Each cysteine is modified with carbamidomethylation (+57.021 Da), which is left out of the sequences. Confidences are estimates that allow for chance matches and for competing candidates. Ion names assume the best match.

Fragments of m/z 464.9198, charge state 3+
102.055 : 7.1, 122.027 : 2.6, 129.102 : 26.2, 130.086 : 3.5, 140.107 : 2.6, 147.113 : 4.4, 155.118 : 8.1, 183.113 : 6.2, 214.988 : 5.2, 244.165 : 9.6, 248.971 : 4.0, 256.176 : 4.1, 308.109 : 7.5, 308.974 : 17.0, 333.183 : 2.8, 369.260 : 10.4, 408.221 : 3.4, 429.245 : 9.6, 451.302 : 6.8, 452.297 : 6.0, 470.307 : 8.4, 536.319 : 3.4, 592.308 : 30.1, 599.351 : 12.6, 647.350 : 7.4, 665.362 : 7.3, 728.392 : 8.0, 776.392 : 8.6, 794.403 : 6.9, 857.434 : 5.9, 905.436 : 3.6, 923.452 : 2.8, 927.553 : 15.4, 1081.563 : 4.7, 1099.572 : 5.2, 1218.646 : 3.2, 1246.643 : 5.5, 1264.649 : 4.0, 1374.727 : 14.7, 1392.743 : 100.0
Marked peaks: imm E (102.06), y1-H2O (129.10), y1-NH3 (130.09), y1 (147.11), b2 (256.18), y5++ (333.18), b3 (369.26), y3 (408.22), b4-H2O (452.30), b4 (470.31), y4 (536.32), b5 (599.35), y5-H2O (647.35), y5 (665.36), b6 (728.39), y6-H2O (776.39), y6 (794.40), b7 (857.43), y7-H2O (905.44), y7 (923.45), b9-H2O (1081.56), b9 (1099.57), a10 (1218.65), b10 (1246.64), parent (1392.74)
Assignment: RVITEEEKNFK
ID confidence: 99%
Elemental formula: C61H101N17O20
Calculated mass: 1391.7409 Da
Mass error: -2.4 ppm
Intensity explained: 65%
Backbone bonds with an ion: 9 of 10
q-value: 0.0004
From protein: Large ribosomal subunit protein eL13 (RPL13, P26373)
Protein's organism: Homo sapiens
Neutral mass: 1391.738 Da

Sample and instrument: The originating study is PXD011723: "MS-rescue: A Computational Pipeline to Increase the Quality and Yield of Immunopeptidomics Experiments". Species sampled: Homo sapiens. Experimental condition: strain: Jurkat; material: cells; health: T-cell acute lymphoblastic leukemia; treatment: lysis with Triton X-100; dose: 0.113% (w/v); detergent concentration: high relative to critical micelle concentration; extract: HLA class I immunoprecipitation (W6/32); fraction: pooled odd fractions. No protease was added before measurement. Measurements were performed with Orbitrap Fusion Lumos as the instrument.